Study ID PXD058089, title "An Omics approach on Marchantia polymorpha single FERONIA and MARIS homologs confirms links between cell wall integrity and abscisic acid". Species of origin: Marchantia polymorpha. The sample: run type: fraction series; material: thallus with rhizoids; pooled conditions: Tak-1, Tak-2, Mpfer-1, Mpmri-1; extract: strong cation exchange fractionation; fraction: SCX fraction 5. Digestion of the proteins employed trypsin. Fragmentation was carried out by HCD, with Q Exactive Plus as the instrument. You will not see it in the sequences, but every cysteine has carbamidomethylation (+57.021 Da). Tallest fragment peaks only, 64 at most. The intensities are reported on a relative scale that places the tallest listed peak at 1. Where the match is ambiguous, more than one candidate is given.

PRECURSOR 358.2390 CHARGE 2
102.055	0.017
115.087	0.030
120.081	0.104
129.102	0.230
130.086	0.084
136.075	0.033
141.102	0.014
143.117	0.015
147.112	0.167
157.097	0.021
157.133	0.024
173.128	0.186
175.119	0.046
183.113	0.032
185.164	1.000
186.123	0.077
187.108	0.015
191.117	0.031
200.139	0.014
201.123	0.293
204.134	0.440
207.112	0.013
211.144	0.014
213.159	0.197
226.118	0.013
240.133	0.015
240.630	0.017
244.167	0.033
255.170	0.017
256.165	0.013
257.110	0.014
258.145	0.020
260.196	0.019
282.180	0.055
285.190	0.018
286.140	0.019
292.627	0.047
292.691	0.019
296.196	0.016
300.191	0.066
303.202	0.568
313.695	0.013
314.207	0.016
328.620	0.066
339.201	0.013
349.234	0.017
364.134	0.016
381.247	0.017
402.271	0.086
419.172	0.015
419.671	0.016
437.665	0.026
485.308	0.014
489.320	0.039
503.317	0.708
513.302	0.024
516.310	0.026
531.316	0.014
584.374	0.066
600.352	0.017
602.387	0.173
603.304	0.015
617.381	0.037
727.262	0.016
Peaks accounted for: 129.102 [y1-H2O], 130.086 [y1-NH3], 147.112 [y1], 157.097 [internal VG], 173.128 [internal VT-CO], 183.113 [internal VT-H2O], 185.164 [a2], 186.123 [y2-H2O], 187.108 [y2-NH3], 201.123 [internal VT], 204.134 [y2], 213.159 [b2], 256.165 [internal VVG], 282.180 [internal VTV-H2O], 285.190 [y3-H2O], 292.691 [y6-H2O²⁺], 296.196 [b3-H2O], 300.191 [internal VTV], 303.202 [y3], 314.207 [b3], 349.234 [prec-H2O²⁺], 402.271 [y4], 485.308 [y5-H2O], 503.317 [y5], 584.374 [y6-H2O], 602.387 [y6]
Peptide candidates:
* LVTVVGK (firm)
PTMs: none; Elemental formula: C33H62N8O9; Bonds covered: 6 of 6; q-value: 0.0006; Observed mass: 714.463 Da; Residues whose order the peaks leave open: none